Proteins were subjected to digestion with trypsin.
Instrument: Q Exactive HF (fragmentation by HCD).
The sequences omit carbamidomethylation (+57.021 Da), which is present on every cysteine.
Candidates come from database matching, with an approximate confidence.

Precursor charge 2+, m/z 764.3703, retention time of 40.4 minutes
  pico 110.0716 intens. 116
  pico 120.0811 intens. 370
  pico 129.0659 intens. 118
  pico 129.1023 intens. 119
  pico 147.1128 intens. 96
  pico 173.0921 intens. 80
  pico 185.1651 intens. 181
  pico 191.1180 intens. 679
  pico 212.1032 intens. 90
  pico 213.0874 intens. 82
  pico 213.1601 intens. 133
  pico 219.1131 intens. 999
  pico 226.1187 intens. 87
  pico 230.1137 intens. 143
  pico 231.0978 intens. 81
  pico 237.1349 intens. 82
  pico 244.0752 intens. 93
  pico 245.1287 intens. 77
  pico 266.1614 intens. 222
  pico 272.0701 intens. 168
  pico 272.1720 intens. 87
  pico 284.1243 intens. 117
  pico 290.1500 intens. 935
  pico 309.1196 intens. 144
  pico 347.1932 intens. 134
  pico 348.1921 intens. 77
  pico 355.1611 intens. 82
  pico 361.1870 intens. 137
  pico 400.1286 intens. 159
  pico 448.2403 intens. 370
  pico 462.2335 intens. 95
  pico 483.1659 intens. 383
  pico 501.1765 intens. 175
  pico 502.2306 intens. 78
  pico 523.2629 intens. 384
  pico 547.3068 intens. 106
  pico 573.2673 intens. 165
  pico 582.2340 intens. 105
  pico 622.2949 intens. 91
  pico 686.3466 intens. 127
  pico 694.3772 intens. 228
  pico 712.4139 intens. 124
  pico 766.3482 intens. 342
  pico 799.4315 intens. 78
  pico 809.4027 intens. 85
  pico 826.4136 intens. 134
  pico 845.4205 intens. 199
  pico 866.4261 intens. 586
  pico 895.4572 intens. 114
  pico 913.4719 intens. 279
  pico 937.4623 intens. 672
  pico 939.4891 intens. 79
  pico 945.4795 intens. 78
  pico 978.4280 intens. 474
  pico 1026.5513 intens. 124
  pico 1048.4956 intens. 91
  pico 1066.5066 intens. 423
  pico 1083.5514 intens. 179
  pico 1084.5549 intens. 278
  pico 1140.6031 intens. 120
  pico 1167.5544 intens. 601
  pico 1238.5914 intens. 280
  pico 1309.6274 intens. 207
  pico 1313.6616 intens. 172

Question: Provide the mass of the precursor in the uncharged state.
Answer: 1526.726 Da, from (m/z − 1.00728) × 2.

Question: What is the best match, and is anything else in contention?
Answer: {"AFAATEAGDFVTAEK": "99%"}

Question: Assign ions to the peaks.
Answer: immonium F at 120.08, int(AG) at 129.07, y1-H2O at 129.10, y1 at 147.11, int(AT) at 173.09, a2 at 191.12, int(TE-H2O) at 213.09, b2 at 219.11, int(TE) at 231.10, b3 at 290.15, y3 at 347.19, int(FVT) at 348.19, b4 at 361.19, y4 at 448.24, b5 at 462.23, y5 at 547.31, b6-H2O at 573.27, y6 at 694.38, y7 at 809.40, y8 at 866.43, y9 at 937.46, y10-H2O at 1048.50, y10 at 1066.51, y11 at 1167.55, y12 at 1238.59, y13 at 1309.63

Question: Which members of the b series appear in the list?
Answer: b2, b3, b4 and b5.